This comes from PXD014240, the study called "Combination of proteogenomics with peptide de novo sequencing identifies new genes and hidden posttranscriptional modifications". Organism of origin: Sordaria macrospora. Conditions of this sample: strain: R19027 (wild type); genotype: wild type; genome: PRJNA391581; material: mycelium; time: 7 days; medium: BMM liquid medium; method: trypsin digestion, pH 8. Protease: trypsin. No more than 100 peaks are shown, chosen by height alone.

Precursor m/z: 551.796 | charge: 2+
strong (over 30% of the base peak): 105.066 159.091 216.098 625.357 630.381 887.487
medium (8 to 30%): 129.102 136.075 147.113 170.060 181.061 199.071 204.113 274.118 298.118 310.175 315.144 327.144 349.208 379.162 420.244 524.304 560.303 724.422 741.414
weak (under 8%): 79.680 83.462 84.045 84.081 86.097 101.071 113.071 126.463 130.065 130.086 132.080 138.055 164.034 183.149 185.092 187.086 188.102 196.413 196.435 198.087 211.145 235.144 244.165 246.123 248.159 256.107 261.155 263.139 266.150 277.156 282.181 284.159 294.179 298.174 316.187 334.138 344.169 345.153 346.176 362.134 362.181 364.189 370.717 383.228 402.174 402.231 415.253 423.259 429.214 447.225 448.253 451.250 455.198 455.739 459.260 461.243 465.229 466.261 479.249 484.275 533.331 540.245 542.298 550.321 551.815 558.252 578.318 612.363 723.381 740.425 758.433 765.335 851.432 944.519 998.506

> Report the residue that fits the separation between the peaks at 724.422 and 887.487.
The gap comes to 163.065. The residue that fits is tyrosine (Y), residue mass 163.063.

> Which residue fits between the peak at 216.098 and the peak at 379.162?
With a residue mass of 163.063, tyrosine (Y) matches the gap of 163.064.

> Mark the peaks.
84.045	imm(Q-17)
84.081	imm(K-17)
86.097	imm(L/I)
101.071	imm(Q)
129.102	y1-18
130.086	y1-17
136.075	imm(Y)
147.113	y1
188.102	a2
198.087	b2-18
199.071	b2-17
216.098	b2
298.174	internal TTL-18
310.175	y2
316.187	internal TTL
346.176	internal YVT-18
362.134	b3-17
364.189	internal YVT
379.162	b3
415.253	internal VTTL
423.259	y3
479.249	internal TTLY
524.304	y4
625.357	y5
724.422	y6
887.487	y7

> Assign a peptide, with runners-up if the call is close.
SQYVTTLYK
ID confidence: very strong, 99%